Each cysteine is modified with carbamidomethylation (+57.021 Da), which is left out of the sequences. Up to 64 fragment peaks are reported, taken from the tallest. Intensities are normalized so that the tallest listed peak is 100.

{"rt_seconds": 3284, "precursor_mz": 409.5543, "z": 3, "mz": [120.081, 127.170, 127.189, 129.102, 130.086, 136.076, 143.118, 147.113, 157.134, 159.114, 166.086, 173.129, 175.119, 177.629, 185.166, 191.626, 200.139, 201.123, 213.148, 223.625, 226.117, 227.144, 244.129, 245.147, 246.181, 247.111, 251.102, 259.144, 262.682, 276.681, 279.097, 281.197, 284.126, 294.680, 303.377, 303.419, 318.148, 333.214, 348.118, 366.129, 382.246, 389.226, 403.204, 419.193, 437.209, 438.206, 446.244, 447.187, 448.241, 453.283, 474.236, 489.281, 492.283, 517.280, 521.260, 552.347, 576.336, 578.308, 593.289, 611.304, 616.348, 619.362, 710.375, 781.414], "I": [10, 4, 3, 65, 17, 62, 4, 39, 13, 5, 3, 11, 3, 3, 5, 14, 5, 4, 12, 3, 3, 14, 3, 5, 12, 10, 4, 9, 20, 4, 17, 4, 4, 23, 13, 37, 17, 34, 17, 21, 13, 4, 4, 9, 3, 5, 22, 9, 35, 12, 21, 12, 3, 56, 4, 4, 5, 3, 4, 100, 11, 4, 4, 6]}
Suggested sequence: AKVM[+15.9949]AVYDSVK 99%
Formula: C54H91N13O17S; Calculated monoisotopic mass: 1225.6377 Da; Precursor mass error: +2.8 ppm; Bonds covered: 9 of 10; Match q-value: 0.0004; Measured neutral mass: 1225.641 Da
Interpreted peaks: 611.30 y5, 129.10 y1-H2O, 136.08 imm. Y, 517.28 b5, 147.11 y1, 448.24 y4, 333.21 y3, 446.24 b4, 366.13 internal YDS, 130.09 y1-NH3, 348.12 internal YDS-H2O, 318.15 internal VM[+15.9949]A, 279.10 internal YD, 382.25 b4-CH4SO, 453.28 b5-CH4SO, 246.18 y2, 616.35 b6, 247.11 internal VM[+15.9949], 259.14 b5++, 781.41 y7, 200.14 b2, 593.29 y5-H2O, 281.20 b3-H2O, 251.10 internal YD-CO, 552.35 b6-CH4SO, 710.38 y6, 578.31 y10++, 223.63 b4++

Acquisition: The proteins underwent trypsin digestion. Precursor fragmentation: HCD.